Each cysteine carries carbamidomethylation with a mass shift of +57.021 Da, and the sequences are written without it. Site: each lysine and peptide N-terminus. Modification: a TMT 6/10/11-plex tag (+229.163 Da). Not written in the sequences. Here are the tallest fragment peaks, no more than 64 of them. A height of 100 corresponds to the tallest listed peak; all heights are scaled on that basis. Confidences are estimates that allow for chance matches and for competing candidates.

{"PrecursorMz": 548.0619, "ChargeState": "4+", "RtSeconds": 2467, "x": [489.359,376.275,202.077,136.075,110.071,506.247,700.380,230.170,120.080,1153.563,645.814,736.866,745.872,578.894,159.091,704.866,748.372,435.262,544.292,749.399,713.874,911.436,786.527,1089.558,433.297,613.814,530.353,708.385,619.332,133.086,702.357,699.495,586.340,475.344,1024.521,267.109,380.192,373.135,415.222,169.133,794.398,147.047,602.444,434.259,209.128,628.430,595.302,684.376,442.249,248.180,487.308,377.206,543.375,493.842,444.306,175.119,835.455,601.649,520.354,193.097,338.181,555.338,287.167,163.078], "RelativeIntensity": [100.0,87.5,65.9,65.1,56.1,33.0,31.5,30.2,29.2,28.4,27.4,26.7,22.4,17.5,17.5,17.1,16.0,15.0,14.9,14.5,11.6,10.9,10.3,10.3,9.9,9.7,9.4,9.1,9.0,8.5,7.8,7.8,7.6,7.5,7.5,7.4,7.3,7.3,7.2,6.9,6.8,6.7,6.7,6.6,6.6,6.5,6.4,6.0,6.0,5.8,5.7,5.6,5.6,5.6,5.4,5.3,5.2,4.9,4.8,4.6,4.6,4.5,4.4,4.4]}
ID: M[Oxidation]ELEYIEHLSPILK
Confidence: low
Lower-ranked matches: M[Oxidation]ELEYIEHISPILK - low
I/L variants: identical fragment masses.
Neutral mass: 2188.218 Da
Fragment assignments under the best match: immonium H 110.071; immonium Y 136.075; tag ion 230.170; EH internal 267.109; HLS internal 338.181; y1 376.275; b1 377.206; IEH internal 380.192; b2-CH4SO 442.249; y2 489.359; b2 506.247; y3 602.444; b3 619.332; b8++ 645.814; b4-CH4SO 684.376; y4 699.495; b9++ 702.357; b10-H2O++ 736.866; b10++ 745.872; b4 748.372; y5 786.527; b11++ 794.398; b5 911.436; b6 1024.521; b7-CH4SO 1089.558; b7 1153.563

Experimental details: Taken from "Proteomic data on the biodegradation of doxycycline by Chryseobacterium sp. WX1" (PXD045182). Organism: Chryseobacterium sp. P567. Recorded for this sample: strain: WX1; material: cells; time: 24 h; medium: doxycycline degradation medium. Digested with trypsin. Spectra were acquired by HCD fragmentation; the instrument was Orbitrap Exploris 480.